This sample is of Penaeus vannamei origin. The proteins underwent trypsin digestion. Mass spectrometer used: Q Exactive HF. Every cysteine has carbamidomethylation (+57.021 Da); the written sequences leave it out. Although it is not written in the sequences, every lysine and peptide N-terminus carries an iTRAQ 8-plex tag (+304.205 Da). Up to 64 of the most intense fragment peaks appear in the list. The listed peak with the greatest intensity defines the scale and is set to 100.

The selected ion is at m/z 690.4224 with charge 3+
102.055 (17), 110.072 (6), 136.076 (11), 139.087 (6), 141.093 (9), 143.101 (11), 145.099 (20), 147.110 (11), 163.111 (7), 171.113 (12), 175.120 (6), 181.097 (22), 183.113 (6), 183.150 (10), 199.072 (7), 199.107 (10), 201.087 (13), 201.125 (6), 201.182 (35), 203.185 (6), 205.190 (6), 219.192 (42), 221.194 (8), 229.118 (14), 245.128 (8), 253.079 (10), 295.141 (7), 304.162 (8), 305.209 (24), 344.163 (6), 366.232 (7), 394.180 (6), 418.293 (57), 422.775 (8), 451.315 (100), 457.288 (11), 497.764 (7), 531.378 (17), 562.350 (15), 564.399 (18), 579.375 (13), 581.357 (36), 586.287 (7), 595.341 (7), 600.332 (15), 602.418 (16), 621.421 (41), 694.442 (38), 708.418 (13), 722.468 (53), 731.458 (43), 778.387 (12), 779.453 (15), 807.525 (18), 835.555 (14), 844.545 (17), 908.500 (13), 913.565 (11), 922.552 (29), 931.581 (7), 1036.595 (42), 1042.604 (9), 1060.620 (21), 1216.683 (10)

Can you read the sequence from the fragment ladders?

The precursor ion at m/z 690.4224 carries charge 3+, so its neutral mass is 2068.245 Da.

y series, read from the C-terminus, starting from water plus a proton (19.018):
y1 451.315: +432.297 = K(+304.21)
y2 564.399: +113.084 = L/I
y3 621.421: +57.022 = G
y4 722.468: +101.047 = T
y5 835.555: +113.087 = L/I
Last y ion to MH+: 1233.70 = a gap, not read here

In the b series, reading runs from the N-terminus and begins at a proton (1.007):
b1 418.293: +417.286 = L/I with the terminal +304.21
b2 581.357: +163.064 = Y
b3 694.442: +113.085 = L/I
b4 807.525: +113.083 = L/I
b5 922.552: +115.027 = D
b6 1036.595: +114.043 = N

Joining the ladders at b 1036.595 and y 835.555: 198.11 = a gap, perhaps P + T

Result: LYLLDN[gap 198.11]LTGLK, incomplete where a mass is shown. L = Leu or Ile.

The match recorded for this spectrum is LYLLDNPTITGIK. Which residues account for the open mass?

198.11 = PT (calculated 198.100)
Calculated mass 2068.239 Da; observed 2068.245 Da.

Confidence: very strong
Assignments: {"136.08": "Imm-Y", "171.11": "int(GI)", "181.10": "int(PT-H2O)", "199.11": "int(PT)", "201.13": "int(LD-CO)", "229.12": "int(LD)", "305.21": "tag ion", "418.29": "b1", "451.32": "y1", "564.40": "y2", "581.36": "b2", "621.42": "y3", "694.44": "b3", "722.47": "y4", "807.53": "b4", "835.56": "y5", "922.55": "b5", "1036.60": "b6", "1216.68": "b8-H2O"}